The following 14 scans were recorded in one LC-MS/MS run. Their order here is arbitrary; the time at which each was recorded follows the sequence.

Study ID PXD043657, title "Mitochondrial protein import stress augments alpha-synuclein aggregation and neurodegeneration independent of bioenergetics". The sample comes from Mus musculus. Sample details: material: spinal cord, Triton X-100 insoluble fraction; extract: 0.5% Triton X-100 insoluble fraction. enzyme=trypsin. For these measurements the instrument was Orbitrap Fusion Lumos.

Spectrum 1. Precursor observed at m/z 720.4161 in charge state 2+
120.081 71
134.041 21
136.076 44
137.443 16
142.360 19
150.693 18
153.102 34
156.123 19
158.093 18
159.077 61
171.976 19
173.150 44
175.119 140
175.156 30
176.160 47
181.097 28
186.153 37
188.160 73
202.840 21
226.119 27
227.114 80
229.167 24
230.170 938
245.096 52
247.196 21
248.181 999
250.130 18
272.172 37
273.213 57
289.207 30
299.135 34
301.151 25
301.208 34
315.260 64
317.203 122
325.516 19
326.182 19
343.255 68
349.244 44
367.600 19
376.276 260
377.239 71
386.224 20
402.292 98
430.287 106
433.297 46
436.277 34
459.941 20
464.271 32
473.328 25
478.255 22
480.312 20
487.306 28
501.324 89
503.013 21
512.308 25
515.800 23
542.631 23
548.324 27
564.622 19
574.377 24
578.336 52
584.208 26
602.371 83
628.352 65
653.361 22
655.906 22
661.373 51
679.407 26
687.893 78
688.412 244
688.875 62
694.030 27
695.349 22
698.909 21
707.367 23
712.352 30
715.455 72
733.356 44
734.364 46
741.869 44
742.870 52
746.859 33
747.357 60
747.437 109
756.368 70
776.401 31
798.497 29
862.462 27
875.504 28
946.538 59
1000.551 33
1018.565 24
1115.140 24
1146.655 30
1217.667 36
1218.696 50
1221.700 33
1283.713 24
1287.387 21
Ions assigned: 376.276 y1 +K[+229.1629], 578.336 y3 +SD, 317.203 b1 +[+229.1629]-S, 430.287 b2 +I, 501.324 b3 +A, 602.371 b4 +T, 715.455 b5 +L, 661.373 y4-CH4SO, 707.367 y4-H2O, 875.504 y6-CH4SO, 946.538 y7-CH4SO, 798.497 b6-CH4SO, 1000.551 b8-CH4SO, 289.207 a1, 402.292 a2, 473.328 a3, 574.377 a4, 688.412 prec-CH4SO^2, 230.170 tag ion
Interpretation: [+229.1629]-SIATLM[+15.9949]SDK[+229.1629]
Reliability: confident
Other contenders: none in contention
tR = 74.7 min

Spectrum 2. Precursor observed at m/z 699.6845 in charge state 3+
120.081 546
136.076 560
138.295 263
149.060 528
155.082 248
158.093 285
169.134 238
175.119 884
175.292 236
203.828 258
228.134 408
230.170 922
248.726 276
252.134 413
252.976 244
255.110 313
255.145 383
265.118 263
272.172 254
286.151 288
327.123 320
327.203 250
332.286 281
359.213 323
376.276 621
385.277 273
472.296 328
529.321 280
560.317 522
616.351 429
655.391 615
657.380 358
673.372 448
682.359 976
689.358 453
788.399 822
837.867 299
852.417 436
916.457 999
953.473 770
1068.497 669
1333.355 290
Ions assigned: 175.119 y1 +R, 560.317 y6, 689.358 y7 +E, 852.417 y8 +Y, 953.473 y9 +T, 1068.497 y10 +D, 472.296 b2 +[+229.1629]-IE, 529.321 b3 +G, 616.351 b4 +S, 673.372 b5 +G, 788.399 b6 +D, 916.457 b7 +Q, 158.093 y1-NH3, 286.151 y3-NH3, 265.118 int TY, 136.076 Imm-Y, 230.170 tag ion
Interpretation: [+229.1629]-IEGSGDQIDTYELSGGAR
Reliability: confident
Other contenders: none in contention
tR = 86.5 min

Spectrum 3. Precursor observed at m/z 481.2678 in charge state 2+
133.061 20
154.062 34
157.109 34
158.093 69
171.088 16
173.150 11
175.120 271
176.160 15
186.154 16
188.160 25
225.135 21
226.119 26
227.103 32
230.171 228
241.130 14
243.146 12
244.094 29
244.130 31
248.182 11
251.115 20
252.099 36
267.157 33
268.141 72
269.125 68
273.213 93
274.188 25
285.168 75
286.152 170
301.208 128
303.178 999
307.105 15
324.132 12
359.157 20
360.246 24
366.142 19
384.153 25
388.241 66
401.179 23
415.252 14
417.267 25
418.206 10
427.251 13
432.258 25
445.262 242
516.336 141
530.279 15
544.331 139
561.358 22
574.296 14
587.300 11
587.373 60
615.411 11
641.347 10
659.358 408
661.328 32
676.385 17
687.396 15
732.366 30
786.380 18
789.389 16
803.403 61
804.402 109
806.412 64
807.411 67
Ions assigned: 175.120 y1 +R, 303.178 y2 +Q, 418.206 y3 +D, 574.296 y5 +GV, 661.328 y6 +S, 301.208 b1 +[+229.1629]-A, 388.241 b2 +S, 445.262 b3 +G, 544.331 b4 +V, 659.358 b5 +D, 157.109 y1-H2O, 158.093 y1-NH3, 285.168 y2-H2O, 286.152 y2-NH3, 401.179 y3-NH3, 427.251 b3-H2O, 641.347 b5-H2O, 273.213 a1, 360.246 a2, 417.267 a3, 516.336 a4, 226.119 int SGV-H2O, 244.094 int DQ, 244.130 int SGV, 359.157 int SGVD, 230.171 tag ion
Interpretation: [+229.1629]-ASGVDQR
Reliability: confident
Other contenders: none in contention
tR = 12.8 min

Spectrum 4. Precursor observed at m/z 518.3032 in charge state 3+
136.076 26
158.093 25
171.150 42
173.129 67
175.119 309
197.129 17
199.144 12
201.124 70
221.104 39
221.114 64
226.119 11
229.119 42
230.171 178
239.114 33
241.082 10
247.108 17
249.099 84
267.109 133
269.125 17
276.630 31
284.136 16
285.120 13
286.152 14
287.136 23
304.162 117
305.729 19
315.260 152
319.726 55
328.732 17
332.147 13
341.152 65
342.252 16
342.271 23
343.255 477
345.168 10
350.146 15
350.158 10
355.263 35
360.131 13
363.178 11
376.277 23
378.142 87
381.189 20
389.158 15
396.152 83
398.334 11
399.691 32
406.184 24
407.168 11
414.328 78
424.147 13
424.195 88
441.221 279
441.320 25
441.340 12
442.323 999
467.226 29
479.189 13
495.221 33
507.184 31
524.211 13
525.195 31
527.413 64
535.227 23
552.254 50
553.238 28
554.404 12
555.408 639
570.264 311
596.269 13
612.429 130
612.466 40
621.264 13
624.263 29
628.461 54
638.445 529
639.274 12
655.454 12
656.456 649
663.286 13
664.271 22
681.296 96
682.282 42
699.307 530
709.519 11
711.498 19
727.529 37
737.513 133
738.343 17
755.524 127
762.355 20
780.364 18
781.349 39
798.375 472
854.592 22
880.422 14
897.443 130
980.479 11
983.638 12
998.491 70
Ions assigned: 175.119 y1 +R, 304.162 y2 +E, 441.221 y3 +H, 221.114 y3^2, 570.264 y4 +E, 699.307 y5 +E, 350.158 y5^2, 798.375 y6 +V, 399.691 y6^2, 897.443 y7 +V, 998.491 y8 +T, 343.255 b1 +[+229.1629]-I, 442.323 b2 +V, 555.408 b3 +I, 656.456 b4 +T, 755.524 b5 +V, 854.592 b6 +V, 983.638 b7 +E, 158.093 y1-NH3, 286.152 y2-H2O, 287.136 y2-NH3, 424.195 y3-NH3, 552.254 y4-H2O, 553.238 y4-NH3, 276.630 y4-H2O^2, 681.296 y5-H2O, 682.282 y5-NH3, 341.152 y5-H2O^2, 780.364 y6-H2O, 781.349 y6-NH3, 880.422 y7-NH3, 980.479 y8-H2O, 638.445 b4-H2O, 737.513 b5-H2O, 315.260 a1, 414.328 a2, 527.413 a3, 628.461 a4, 727.529 a5, 171.150 int VV-CO, 173.129 int TV-CO, 199.144 int VV, 201.124 int TV, 229.119 int VE, 239.114 int EH-CO, 249.099 int EH-H2O, 267.109 int EH, 378.142 int EEH-H2O, 396.152 int EEH, 495.221 int VEEH, 525.195 int EEHE, 230.171 tag ion
Interpretation: [+229.1629]-IVITVVEEHER
Reliability: confident
Other contenders: none in contention
tR = 88.6 min

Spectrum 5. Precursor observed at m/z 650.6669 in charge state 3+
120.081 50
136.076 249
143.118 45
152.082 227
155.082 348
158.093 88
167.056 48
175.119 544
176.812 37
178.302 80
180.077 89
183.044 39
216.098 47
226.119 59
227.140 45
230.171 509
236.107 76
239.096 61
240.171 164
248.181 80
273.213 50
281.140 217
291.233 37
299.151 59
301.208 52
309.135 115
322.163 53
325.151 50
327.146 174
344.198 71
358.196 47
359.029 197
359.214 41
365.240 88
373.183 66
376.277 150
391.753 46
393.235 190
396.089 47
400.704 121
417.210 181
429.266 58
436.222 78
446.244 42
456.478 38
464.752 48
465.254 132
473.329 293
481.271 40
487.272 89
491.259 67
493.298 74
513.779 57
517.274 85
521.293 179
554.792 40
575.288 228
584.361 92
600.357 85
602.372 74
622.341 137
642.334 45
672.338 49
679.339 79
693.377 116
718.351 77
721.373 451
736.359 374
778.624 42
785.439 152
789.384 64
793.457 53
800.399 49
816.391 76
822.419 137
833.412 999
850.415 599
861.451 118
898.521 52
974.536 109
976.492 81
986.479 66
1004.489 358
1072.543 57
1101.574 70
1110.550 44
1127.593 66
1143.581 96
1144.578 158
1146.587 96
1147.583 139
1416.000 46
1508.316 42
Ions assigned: 175.119 y1 +R, 491.259 y4 +TSQ, 679.339 y6 +ST, 736.359 y7 +G, 833.412 y8 +P, 417.210 y8^2, 393.235 b1 +[+229.1629]-Y, 521.293 b2 +Q, 721.373 b4 +EA, 850.415 b5 +E, 1004.489 b7 +PG, 158.093 y1-NH3, 373.183 y3-NH3, 718.351 y7-H2O, 816.391 y8-NH3, 464.752 y9-H2O^2, 986.479 b7-H2O, 365.240 a1, 493.298 a2, 622.341 a3, 693.377 a4, 822.419 a5, 976.492 a7, 155.082 int PG, 216.098 int SQ, 136.076 Imm-Y, 230.171 tag ion
Interpretation: [+229.1629]-YQEAEPGIPGSTTSQR
Reliability: confident
Other contenders: none in contention
Probably co-isolated: [+229.1629]-EQLQGLNDR (2+), giving 487.272 b2, 517.274 y4, 600.357 b3, 785.439 b5, 898.521 b6, 1127.593 b8
tR = 66.9 min

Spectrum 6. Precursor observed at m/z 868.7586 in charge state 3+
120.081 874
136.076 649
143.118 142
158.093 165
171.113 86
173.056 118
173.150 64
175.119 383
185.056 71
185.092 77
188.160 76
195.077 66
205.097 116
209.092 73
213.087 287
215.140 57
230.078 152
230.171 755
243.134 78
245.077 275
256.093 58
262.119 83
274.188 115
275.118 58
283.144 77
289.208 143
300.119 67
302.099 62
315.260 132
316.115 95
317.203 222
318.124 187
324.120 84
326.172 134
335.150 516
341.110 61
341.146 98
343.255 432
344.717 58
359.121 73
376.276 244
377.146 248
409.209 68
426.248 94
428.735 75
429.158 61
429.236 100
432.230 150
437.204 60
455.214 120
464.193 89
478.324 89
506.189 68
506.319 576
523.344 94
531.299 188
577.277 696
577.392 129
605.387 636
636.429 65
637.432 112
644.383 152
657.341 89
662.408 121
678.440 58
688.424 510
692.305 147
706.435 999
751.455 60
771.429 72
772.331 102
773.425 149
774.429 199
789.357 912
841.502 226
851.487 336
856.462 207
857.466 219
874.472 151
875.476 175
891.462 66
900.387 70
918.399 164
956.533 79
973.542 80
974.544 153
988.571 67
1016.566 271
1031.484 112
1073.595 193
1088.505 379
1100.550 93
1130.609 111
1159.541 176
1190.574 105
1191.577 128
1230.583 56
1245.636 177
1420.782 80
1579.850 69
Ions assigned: 175.119 y1 +R, 335.150 y2 +C[+57.0215], 464.193 y3 +E, 577.277 y4 +L, 692.305 y5 +D, 789.357 y6 +P, 918.399 y7 +E, 1031.484 y8 +L, 1088.505 y9 +G, 1159.541 y10 +A, 1230.583 y11 +A, 343.255 b1 +[+229.1629]-L, 506.319 b2 +Y, 605.387 b3 +V, 706.435 b4 +T, 1016.566 b6 +YF, 1073.595 b7 +G, 1130.609 b8 +G, 1245.636 b9 +D, 158.093 y1-NH3, 318.124 y2-NH3, 772.331 y6-NH3, 900.387 y7-H2O, 688.424 b4-H2O, 851.487 b5-H2O, 315.260 a1, 478.324 a2, 577.392 a3, 678.440 a4, 988.571 a6, 143.118 int GL-CO, 171.113 int GL, 173.056 int GD, 185.092 int PD-CO, 205.097 int FG, 213.087 int PD, 215.140 int LE-CO, 230.078 int GGD, 243.134 int LE, 245.077 int DE, 262.119 int FGG, 302.099 int GDE, 316.115 int DEA, 326.172 int PDL, 359.121 int GGDE, 377.146 int FGGD, 455.214 int LEPD, 120.081 Imm-F, 136.076 Imm-Y, 230.171 tag ion
Interpretation: [+229.1629]-LYVTYFGGDEAAGLEPDLEC[+57.0215]R
Reliability: confident
Other contenders: none in contention
Probably co-isolated: [+229.1629]-SDVLETVVLINPSDEAVSTEVR (3+), giving 274.188 y2, 432.230 b2, 531.299 b3, 644.383 b4, 773.425 b5, 874.472 b6, 973.542 b7
tR = 114.5 min

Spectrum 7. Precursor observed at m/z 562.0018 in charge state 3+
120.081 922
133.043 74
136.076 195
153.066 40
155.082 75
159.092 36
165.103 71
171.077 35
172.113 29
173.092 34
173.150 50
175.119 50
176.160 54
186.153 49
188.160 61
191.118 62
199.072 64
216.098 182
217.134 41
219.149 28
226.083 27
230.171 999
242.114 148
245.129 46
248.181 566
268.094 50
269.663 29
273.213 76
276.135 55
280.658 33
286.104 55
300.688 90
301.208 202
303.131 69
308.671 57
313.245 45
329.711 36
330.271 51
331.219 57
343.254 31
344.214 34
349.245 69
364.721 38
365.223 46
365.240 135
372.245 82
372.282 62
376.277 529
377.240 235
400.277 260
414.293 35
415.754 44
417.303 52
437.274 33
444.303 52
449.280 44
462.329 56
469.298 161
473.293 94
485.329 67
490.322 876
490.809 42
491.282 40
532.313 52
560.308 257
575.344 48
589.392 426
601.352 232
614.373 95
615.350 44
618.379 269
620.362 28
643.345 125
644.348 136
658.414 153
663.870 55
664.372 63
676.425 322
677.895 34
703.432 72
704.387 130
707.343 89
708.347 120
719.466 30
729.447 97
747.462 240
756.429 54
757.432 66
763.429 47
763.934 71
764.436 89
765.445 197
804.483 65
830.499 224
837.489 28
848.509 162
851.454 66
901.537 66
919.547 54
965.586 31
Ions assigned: 376.277 y1 +K[+229.1629], 618.379 y3 +QN, 765.445 y4 +F, 377.240 b1 +[+229.1629]-F, 490.322 b2 +I, 589.392 b3 +V, 676.425 b4 +S, 747.462 b5 +A, 848.509 b6 +T, 919.547 b7 +A, 473.293 y2-NH3, 601.352 y3-NH3, 658.414 b4-H2O, 729.447 b5-H2O, 830.499 b6-H2O, 901.537 b7-H2O, 349.245 a1, 462.329 a2, 719.466 a5, 155.082 int AT-H2O, 173.092 int AT, 276.135 int FQ, 120.081 Imm-F, 230.171 tag ion
Interpretation: [+229.1629]-FIVSATAFQNK[+229.1629]
Reliability: confident
Other contenders: none in contention
tR = 95.5 min

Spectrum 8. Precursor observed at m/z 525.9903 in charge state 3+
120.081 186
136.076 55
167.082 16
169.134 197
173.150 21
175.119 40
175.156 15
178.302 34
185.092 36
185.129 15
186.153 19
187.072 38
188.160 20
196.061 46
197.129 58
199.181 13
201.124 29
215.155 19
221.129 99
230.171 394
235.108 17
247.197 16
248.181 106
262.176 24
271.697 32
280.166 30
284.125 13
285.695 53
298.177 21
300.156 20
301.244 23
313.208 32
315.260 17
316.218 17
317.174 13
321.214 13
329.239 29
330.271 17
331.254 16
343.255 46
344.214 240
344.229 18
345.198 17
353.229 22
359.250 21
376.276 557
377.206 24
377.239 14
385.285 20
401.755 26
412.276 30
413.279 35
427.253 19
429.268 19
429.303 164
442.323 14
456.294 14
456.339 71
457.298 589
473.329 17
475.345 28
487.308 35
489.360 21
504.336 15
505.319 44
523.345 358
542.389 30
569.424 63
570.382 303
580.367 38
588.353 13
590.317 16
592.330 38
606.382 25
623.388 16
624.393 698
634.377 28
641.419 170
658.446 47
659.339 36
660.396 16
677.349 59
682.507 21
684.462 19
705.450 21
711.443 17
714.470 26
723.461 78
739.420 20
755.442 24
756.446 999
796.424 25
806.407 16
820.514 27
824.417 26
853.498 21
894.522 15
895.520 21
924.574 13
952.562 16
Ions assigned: 376.276 y1 +K[+229.1629], 523.345 y2 +F, 262.176 y2^2, 624.393 y3 +T, 723.461 y4 +V, 820.514 y5 +P, 344.214 b1 +[+229.1629]-N, 457.298 b2 +I, 570.382 b3 +I, 641.419 b4 +A, 756.446 b5 +D, 853.498 b6 +P, 952.562 b7 +V, 359.250 y1-NH3, 606.382 y3-H2O, 705.450 y4-H2O, 353.229 y4-H2O^2, 401.755 y5-H2O^2, 739.420 b5-NH3, 316.218 a1, 429.303 a2, 542.389 a3, 924.574 a7, 169.134 int PV-CO, 185.129 int IA, 187.072 int AD, 197.129 int PV, 201.124 int VT, 280.166 int PVT-H2O, 284.125 int ADP, 298.177 int PVT, 300.156 int IAD, 120.081 Imm-F, 230.171 tag ion
Interpretation: [+229.1629]-NIIADPVTFK[+229.1629]
Reliability: confident
Other contenders: none in contention
tR = 101.0 min

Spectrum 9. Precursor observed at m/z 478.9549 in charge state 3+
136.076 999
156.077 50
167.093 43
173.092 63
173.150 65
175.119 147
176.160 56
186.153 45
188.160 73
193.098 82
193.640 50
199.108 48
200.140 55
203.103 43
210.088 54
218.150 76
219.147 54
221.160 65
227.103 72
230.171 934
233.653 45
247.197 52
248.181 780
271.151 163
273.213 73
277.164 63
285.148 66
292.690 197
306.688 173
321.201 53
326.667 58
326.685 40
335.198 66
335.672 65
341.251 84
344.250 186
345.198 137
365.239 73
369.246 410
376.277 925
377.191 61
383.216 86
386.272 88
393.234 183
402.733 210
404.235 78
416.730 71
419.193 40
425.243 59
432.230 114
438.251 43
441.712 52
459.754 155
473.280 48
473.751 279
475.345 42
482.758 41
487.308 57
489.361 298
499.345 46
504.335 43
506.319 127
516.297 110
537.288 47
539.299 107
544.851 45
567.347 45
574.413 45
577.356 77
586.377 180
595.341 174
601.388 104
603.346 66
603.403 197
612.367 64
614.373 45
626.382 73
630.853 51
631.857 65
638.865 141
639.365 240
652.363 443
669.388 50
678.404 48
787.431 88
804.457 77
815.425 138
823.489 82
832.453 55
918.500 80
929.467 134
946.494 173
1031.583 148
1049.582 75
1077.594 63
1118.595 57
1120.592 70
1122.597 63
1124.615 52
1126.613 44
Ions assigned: 376.277 y1 +K[+229.1629], 489.361 y2 +L, 603.403 y3 +N, 823.489 y5 +GY, 1049.582 y7 +PE, 386.272 b1 +[+229.1629]-R, 193.640 b1^2, 612.367 b3 +PE, 306.688 b3^2, 669.388 b4 +G, 335.198 b4^2, 832.453 b5 +Y, 416.730 b5^2, 946.494 b6 +N, 473.751 b6^2, 586.377 y3-NH3, 1031.583 y7-H2O, 233.653 b2-NH3^2, 595.341 b3-NH3, 652.363 b4-NH3, 326.685 b4-NH3^2, 815.425 b5-NH3, 929.467 b6-NH3, 804.457 a5, 918.500 a6, 473.280 prec-NH3^3, 136.076 Imm-Y, 230.171 tag ion
Interpretation: [+229.1629]-RPEGYNLK[+229.1629]
Reliability: confident
Other contenders: none in contention
tR = 48.9 min

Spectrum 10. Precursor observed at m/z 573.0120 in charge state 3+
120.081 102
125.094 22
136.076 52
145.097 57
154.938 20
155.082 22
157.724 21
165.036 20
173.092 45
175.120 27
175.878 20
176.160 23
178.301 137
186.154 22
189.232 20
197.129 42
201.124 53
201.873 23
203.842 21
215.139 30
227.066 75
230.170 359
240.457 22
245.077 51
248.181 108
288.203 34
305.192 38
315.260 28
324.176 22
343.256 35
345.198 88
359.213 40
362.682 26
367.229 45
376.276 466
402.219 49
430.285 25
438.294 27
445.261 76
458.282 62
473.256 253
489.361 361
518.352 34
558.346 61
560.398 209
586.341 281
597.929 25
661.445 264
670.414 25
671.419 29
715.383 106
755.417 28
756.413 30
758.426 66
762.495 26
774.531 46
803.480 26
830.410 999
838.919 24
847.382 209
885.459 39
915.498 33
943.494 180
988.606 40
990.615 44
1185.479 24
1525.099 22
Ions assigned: 376.276 y1 +K[+229.1629], 489.361 y2 +L, 560.398 y3 +A, 661.445 y4 +T, 774.531 y5 +I, 458.282 y11^3, 345.198 b1 +[+229.1629]-D, 402.219 b2 +G, 473.256 b3 +A, 586.341 b4 +I, 715.383 b5 +E, 830.410 b6 +D, 943.494 b7 +I, 445.261 a3, 558.346 a4, 915.498 a7, 145.097 int TA-CO, 155.082 int TA-H2O, 173.092 int TA, 197.129 int IT-H2O, 215.139 int IT, 227.066 int ED-H2O, 245.077 int ED, 230.170 tag ion
Interpretation: [+229.1629]-DGAIEDIITALK[+229.1629]
Reliability: confident
Other contenders: none in contention
tR = 125.2 min

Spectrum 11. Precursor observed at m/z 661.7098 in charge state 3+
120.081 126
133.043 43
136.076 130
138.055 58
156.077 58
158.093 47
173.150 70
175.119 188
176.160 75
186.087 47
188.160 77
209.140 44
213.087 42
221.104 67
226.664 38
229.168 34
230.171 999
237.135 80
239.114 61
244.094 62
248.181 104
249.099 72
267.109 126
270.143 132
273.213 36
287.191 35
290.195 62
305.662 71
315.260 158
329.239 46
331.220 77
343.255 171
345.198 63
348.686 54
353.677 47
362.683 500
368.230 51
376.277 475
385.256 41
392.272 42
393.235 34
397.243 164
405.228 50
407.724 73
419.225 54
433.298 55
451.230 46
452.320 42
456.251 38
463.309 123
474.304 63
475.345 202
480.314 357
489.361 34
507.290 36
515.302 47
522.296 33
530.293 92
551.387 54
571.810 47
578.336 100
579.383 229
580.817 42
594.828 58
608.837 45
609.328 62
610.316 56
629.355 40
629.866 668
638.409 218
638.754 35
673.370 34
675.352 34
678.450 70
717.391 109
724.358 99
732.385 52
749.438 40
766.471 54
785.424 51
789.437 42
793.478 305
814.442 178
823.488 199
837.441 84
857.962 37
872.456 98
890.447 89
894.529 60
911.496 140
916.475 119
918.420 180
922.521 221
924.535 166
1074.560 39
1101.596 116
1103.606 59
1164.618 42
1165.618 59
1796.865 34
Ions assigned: 376.277 y1 +K[+229.1629], 475.345 y2 +V, 638.409 y3 +Y, 766.471 y4 +Q, 823.488 y5 +G, 924.535 y6 +T, 343.255 b1 +[+229.1629]-I, 480.314 b2 +H, 579.383 b3 +V, 290.195 b3^2, 678.450 b4 +V, 793.478 b5 +D, 397.243 b5^2, 922.521 b6 +E, 530.293 b7^2 +H, 580.817 b8^2 +T, 609.328 b9^2 +G, 749.438 y4-NH3, 522.296 y7-H2O^2, 571.810 b8-H2O^2, 315.260 a1, 452.320 a2, 551.387 a3, 894.529 a6, 451.230 int HVVD, 136.076 Imm-Y, 230.171 tag ion
Interpretation: [+229.1629]-IHVVDEHTGQYVK[+229.1629]
Reliability: confident
Other contenders: none in contention
tR = 66.5 min

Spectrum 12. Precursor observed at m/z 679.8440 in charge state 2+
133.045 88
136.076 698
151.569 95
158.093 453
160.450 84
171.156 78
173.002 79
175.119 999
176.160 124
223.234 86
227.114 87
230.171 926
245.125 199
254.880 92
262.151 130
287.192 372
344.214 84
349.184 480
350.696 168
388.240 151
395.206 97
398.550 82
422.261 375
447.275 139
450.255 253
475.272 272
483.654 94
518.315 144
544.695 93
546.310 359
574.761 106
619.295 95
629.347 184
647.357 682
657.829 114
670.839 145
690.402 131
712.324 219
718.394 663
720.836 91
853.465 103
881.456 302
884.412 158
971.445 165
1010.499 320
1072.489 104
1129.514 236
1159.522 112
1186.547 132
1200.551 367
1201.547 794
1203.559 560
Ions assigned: 175.119 y1 +R, 262.151 y2 +S, 349.184 y3 +S, 712.324 y6 +AYE, 884.412 y8 +AT, 971.445 y9 +S, 1072.489 y10 +T, 287.192 b1 +[+229.1629]-G, 388.240 b2 +T, 475.272 b3 +S, 546.310 b4 +A, 647.357 b5 +T, 718.394 b6 +A, 881.456 b7 +Y, 1010.499 b8 +E, 158.093 y1-NH3, 245.125 y2-NH3, 629.347 b5-H2O, 447.275 a3, 518.315 a4, 690.402 a6, 853.465 a7, 670.839 prec-H2O^2, 136.076 Imm-Y, 230.171 tag ion
Interpretation: [+229.1629]-GTSATAYESSR
Reliability: confident
Other contenders: none in contention
tR = 24.1 min

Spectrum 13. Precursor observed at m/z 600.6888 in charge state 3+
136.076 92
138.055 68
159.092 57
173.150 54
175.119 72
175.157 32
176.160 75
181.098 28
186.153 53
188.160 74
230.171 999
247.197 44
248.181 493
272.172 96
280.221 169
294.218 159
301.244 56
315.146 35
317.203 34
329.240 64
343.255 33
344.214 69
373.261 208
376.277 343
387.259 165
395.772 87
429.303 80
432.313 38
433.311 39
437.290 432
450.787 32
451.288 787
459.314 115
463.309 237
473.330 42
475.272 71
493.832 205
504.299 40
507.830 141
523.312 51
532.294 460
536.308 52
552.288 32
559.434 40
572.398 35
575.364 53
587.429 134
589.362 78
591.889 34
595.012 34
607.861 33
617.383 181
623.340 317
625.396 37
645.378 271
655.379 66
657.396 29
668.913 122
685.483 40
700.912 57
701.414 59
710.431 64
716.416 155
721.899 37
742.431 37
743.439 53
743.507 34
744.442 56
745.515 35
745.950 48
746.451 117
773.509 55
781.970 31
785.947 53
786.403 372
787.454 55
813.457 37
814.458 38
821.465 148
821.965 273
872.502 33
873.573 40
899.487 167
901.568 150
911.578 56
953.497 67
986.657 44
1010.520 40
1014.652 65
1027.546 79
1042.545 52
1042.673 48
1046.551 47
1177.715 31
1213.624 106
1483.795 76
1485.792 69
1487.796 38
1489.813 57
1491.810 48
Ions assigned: 376.277 y1 +K[+229.1629], 463.309 y2 +S, 623.340 y3 +C[+57.0215], 786.403 y4 +Y, 899.487 y5 +I, 1027.546 y6 +Q, 1213.624 y7 +W, 587.429 b1 +[+229.1629]-K[+229.1629], 294.218 b1^2, 773.509 b2 +W, 387.259 b2^2, 901.568 b3 +Q, 451.288 b3^2, 1014.652 b4 +I, 507.830 b4^2, 1177.715 b5 +Y, 589.362 b5^2, 1010.520 y6-NH3, 559.434 a1, 745.515 a2, 873.573 a3, 986.657 a4, 595.012 prec-NH3^3, 136.076 Imm-Y, 159.092 Imm-W, 230.171 tag ion
Interpretation: [+229.1629]-K[+229.1629]WQIYC[+57.0215]SK[+229.1629]
Reliability: confident
Other contenders: none in contention
tR = 72.9 min

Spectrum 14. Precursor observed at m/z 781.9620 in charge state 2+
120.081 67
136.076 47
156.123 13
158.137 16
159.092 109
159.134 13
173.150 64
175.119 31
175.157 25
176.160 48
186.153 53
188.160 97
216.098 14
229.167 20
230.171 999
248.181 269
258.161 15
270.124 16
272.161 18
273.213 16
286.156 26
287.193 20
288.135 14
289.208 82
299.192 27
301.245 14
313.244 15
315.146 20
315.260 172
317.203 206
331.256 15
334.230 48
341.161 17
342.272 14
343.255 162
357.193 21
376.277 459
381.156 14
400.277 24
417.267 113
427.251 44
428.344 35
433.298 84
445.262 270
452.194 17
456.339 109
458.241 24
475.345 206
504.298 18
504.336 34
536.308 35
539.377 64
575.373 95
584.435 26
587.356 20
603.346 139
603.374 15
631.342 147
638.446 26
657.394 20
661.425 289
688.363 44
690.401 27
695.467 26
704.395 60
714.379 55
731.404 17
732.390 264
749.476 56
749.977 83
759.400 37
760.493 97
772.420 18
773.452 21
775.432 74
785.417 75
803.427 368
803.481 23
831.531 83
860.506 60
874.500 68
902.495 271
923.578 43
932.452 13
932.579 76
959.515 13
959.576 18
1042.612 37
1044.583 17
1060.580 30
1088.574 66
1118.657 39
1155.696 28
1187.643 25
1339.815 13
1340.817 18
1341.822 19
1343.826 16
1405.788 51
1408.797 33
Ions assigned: 376.277 y1 +K[+229.1629], 475.345 y2 +V, 661.425 y3 +W, 760.493 y4 +V, 831.531 y5 +A, 932.579 y6 +T, 1118.657 y7 +W, 317.203 b1 +[+229.1629]-S, 445.262 b2 +Q, 631.342 b3 +W, 732.390 b4 +T, 803.427 b5 +A, 902.495 b6 +V, 1088.574 b7 +W, 1187.643 b8 +V, 427.251 b2-H2O, 714.379 b4-H2O, 785.417 b5-H2O, 289.208 a1, 417.267 a2, 603.346 a3, 704.395 a4, 775.432 a5, 874.500 a6, 1060.580 a7, 773.452 prec-NH3^2, 258.161 int VW-CO, 270.124 int WT-H2O, 272.161 int TAV, 286.156 int VW, 288.135 int WT, 315.146 int QW, 357.193 int AVW, 458.241 int WTAV, 159.092 Imm-W, 230.171 tag ion
Interpretation: [+229.1629]-SQWTAVWVK[+229.1629]
Reliability: confident
Other contenders: none in contention
tR = 96.2 min